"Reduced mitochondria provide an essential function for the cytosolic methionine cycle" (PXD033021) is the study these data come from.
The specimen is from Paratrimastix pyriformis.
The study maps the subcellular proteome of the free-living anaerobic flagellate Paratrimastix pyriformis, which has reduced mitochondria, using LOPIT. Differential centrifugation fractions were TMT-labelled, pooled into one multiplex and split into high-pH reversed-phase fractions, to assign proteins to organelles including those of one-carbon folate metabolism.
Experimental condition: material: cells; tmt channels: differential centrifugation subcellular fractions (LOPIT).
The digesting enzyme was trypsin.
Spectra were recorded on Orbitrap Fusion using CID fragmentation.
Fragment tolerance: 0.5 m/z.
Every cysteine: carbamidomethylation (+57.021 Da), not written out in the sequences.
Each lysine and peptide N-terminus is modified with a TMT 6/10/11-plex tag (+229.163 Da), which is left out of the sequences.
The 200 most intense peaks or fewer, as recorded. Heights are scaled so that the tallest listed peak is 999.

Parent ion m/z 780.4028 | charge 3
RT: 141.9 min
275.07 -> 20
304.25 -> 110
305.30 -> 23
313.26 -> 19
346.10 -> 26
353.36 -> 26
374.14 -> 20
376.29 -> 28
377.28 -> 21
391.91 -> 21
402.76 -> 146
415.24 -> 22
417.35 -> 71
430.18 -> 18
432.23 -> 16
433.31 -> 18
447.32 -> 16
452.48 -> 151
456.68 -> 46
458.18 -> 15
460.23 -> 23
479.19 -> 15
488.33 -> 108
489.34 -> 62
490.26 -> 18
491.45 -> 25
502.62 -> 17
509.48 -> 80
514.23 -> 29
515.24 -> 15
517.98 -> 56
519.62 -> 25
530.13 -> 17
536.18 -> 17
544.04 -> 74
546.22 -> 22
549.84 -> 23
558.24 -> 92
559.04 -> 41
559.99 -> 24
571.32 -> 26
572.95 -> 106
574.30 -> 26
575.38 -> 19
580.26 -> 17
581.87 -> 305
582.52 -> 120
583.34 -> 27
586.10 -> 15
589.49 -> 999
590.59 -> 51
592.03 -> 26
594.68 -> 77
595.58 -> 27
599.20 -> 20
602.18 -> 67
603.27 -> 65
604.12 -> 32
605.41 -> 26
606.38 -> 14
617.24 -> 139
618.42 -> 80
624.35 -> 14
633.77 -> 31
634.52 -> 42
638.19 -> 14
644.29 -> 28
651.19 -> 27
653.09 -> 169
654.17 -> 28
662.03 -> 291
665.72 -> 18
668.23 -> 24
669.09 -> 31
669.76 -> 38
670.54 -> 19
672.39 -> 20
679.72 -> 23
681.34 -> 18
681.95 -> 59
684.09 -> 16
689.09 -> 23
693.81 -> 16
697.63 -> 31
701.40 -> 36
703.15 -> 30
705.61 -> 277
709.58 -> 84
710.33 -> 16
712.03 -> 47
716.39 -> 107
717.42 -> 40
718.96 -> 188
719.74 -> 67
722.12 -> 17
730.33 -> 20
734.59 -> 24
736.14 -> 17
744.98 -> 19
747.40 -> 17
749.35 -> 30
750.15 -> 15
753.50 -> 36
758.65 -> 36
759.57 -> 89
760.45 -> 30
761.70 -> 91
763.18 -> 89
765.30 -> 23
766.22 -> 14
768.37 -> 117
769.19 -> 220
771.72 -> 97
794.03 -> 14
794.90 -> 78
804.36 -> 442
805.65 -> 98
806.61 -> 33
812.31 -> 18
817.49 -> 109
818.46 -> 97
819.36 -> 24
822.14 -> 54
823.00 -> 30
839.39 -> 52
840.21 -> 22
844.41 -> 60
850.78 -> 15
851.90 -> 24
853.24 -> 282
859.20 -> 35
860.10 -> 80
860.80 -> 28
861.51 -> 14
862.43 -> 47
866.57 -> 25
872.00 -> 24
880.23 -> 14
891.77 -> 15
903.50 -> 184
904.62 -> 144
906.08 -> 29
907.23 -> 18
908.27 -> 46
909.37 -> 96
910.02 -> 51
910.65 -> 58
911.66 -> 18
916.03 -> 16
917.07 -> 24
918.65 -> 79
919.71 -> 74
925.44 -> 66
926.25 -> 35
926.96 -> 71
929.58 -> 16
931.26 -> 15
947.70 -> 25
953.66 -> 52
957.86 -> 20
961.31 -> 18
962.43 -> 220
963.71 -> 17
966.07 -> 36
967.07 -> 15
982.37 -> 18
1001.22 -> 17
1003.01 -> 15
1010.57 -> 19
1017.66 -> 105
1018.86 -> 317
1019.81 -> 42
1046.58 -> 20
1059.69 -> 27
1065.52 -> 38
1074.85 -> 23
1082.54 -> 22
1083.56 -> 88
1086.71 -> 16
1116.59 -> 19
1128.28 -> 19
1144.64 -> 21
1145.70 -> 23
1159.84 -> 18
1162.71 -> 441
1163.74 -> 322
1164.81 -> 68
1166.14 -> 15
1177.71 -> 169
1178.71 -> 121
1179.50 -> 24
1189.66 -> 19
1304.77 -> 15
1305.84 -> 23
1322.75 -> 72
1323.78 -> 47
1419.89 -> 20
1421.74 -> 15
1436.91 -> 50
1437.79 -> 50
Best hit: DGGVFVVNCPFTTVEALER (99%)
PTMs: only the fixed ones | Formula: C101[13C]4H164N25[15N]O32S | Mass error: +1.5 ppm | Share of listed intensity explained: 51% | Backbone bonds with an ion: 14 of 18 | From protein: Pyruvate:ferredoxin oxidoreductase (PAPYR_12211, A0ABQ8U3W5) | Species: Paratrimastix pyriformis | Measured neutral mass: 2338.187 Da
Peak labels: y2 (304.25), y3 (417.35), y4 (488.33), y5 (617.24), y6 (716.39), y7 (817.49), y8 (918.65), y9 (1065.52), y10 (1162.71), y10++ (581.87), y11 (1322.75), y11++ (662.03), y12++ (718.96), y13++ (768.37), b4 (558.24), b5 (705.61), b6 (804.36), b7 (903.50), b7++ (452.48), b8 (1017.66), b9 (1177.71), b9++ (589.49), b16++ (962.43), b17++ (1018.86), y10-H2O++ (572.95), y11-H2O++ (653.09), y13-H2O++ (759.57), b14-H2O++ (853.24), y6 13C (717.42), y10 13C (1163.74), b9 13C (1178.71), y11 13C (1323.78)